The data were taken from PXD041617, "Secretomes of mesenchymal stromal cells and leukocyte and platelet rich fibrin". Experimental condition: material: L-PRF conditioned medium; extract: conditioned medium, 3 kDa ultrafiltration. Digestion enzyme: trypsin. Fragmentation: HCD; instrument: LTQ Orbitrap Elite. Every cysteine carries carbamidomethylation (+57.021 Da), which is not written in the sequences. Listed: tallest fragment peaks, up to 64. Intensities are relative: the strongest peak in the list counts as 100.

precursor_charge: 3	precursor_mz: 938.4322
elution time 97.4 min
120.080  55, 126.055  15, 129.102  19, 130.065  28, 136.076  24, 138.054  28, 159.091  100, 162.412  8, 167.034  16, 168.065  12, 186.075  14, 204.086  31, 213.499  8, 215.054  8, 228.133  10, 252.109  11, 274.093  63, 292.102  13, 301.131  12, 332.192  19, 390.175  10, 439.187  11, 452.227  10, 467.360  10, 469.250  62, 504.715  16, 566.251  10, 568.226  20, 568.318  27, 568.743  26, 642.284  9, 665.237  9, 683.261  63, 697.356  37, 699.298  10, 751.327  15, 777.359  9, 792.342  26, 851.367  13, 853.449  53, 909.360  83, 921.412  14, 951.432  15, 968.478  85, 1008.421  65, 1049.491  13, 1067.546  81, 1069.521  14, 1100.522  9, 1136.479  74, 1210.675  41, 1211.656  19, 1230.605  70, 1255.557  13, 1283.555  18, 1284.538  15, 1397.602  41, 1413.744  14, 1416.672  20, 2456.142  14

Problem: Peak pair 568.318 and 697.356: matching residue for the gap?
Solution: The gap is 129.038, which matches glutamate (E), residue mass 129.043.

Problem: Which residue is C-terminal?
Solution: The residue is lysine (K).

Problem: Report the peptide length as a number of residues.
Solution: 24 residues in total.

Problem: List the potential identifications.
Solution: {"DVSHEDPEVQFNWYVDGVEVHNAK": "very high, 99%"}

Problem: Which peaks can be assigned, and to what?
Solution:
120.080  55 Imm-F, 126.055  15 unassigned, 129.102  19 y1-18, 130.065  28 unassigned, 136.076  24 Imm-Y, 138.054  28 unassigned, 159.091  100 Imm-W, 162.412  8 unassigned, 167.034  16 unassigned, 168.065  12 unassigned, 186.075  14 unassigned, 204.086  31 unassigned, 213.499  8 unassigned, 215.054  8 unassigned, 228.133  10 int VQ, 252.109  11 int HN, 274.093  63 unassigned, 292.102  13 unassigned, 301.131  12 unassigned, 332.192  19 y3, 390.175  10 int QFN, 439.187  11 b4, 452.227  10 y4-17, 467.360  10 unassigned, 469.250  62 y4, 504.715  16 b9^2+, 566.251  10 unassigned, 568.226  20 b5, 568.318  27 y5, 568.743  26 b10^2+, 642.284  9 b11^2+, 665.237  9 unassigned, 683.261  63 b6, 697.356  37 y6, 699.298  10 b12^2+, 751.327  15 unassigned, 777.359  9 unassigned, 792.342  26 b13^2+, 851.367  13 unassigned, 853.449  53 y8, 909.360  83 b8, 921.412  14 unassigned, 951.432  15 unassigned, 968.478  85 y9, 1008.421  65 b9, 1049.491  13 unassigned, 1067.546  81 y10, 1069.521  14 unassigned, 1100.522  9 unassigned, 1136.479  74 b10, 1210.675  41 unassigned, 1211.656  19 unassigned, 1230.605  70 y11, 1255.557  13 a11, 1283.555  18 b11, 1284.538  15 unassigned, 1397.602  41 b12, 1413.744  14 unassigned, 1416.672  20 y12, 2456.142  14 unassigned

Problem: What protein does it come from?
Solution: Immunoglobulin heavy constant gamma 2 (IGHG2, P01859), residues 144 to 167.

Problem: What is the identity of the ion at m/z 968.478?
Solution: At m/z 968.478 the ion is y9, which denotes the last 9 residues (DGVEVHNAK), charge 1+.

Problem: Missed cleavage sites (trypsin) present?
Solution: No, none.